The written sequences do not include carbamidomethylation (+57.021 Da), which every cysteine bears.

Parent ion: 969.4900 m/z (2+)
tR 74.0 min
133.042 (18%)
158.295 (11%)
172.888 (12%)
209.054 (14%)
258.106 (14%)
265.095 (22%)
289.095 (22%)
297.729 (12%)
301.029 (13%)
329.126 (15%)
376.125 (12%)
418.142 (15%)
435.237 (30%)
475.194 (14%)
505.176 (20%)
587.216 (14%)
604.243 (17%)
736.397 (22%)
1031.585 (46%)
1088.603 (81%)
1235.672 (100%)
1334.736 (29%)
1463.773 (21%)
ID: VSCQEVFGPVVTVTPYR
Reliability: 90%
Error: -3.2 ppm; Intensity explained: 79%; Species: Nitrospira moscoviensis; Observed mass: 1936.965 Da; Order taken from the database: V1-Q4, P9-V11, T12-T14, P15-R17
Assignments:
- 133.042: immonium C(cam)
- 258.106: internal QE
- 289.095: internal CQ
- 329.126: b3-H2O
- 376.125: internal SCQ
- 435.237: y3
- 475.194: b4
- 587.216: b5-NH3
- 604.243: b5
- 736.397: y6
- 1031.585: y9
- 1088.603: y10
- 1235.672: y11
- 1334.736: y12
- 1463.773: y13

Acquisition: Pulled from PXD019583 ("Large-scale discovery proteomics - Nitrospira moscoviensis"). Sample source (organism): Nitrospira moscoviensis. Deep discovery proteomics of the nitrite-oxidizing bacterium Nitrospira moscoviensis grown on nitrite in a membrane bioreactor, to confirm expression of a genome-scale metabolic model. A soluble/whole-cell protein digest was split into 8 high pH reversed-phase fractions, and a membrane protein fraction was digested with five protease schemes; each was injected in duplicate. Conditions of this sample: run type: fraction series; strain: M-1; genome: NZ_CP011801.1; material: cells; medium: NOB mineral salts medium with nitrite; setting: membrane bioreactor, steady state; extract: soluble protein fraction, high pH reversed-phase fractionated; fraction: high pH fraction 8. enzyme=trypsin. Run on Q Exactive.